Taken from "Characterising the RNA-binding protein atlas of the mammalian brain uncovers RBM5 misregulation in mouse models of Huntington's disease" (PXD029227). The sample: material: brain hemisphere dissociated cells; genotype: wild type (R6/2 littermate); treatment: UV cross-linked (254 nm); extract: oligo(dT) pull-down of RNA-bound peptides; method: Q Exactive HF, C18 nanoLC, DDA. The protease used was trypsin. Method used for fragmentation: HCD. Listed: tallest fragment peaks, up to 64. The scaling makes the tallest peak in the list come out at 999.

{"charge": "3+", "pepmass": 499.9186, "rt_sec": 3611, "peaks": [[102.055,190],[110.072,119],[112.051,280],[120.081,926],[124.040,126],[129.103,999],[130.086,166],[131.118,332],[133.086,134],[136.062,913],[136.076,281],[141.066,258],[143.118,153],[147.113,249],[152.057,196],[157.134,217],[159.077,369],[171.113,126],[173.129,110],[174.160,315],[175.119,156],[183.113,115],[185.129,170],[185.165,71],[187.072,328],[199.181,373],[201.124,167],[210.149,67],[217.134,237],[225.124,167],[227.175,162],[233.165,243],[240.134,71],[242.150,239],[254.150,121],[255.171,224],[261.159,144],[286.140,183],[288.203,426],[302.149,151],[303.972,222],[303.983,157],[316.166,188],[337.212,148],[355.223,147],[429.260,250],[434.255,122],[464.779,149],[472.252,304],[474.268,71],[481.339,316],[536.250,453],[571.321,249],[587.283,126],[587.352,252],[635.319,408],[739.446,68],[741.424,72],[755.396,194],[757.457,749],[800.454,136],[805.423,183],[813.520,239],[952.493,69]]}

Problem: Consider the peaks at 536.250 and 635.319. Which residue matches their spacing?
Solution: The gap comes to 99.069. The residue that fits is valine (V), residue mass 99.068.

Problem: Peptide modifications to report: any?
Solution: Yes, the peptide is modified: oxidation on M11.

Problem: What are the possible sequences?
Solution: GEVYPFGIVGM[Oxidation]ANK (high)

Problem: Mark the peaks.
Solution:
y1 +K 147.113
y2 +N 261.159
y5 +GM[Oxidation]A 536.250
y6 +V 635.319
y8 +GI 805.423
y9 +F 952.493
b2 +GE 187.072
b3 +V 286.140
y1-H2O 129.103
y1-NH3 130.086
y5-CH4SO 472.252
y6-CH4SO 571.321
y8-CH4SO 741.424
a2 159.077
int. PFG 302.149
E immonium 102.055
F immonium 120.081
Y immonium 136.076

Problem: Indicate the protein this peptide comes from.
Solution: Cold shock domain-containing protein E1 (Csde1, Q91W50), residues 629 to 642.

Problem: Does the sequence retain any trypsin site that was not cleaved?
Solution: There are none.

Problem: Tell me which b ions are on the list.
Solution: b2 and b3.